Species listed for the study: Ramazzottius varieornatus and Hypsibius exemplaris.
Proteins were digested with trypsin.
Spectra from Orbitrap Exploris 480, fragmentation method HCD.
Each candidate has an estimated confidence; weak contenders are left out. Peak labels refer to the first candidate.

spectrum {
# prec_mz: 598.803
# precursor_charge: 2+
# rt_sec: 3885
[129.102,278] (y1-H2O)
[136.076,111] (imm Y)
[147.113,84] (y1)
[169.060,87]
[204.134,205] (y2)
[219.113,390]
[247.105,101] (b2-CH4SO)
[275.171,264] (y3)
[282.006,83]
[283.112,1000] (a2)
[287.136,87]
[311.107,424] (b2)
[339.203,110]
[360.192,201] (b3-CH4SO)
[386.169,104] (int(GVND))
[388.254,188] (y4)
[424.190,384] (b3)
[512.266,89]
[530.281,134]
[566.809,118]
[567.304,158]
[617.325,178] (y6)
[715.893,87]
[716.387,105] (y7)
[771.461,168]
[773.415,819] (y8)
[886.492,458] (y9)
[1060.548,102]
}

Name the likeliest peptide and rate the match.
M(ox)YLGVNDLAGK
Match probability: 0.99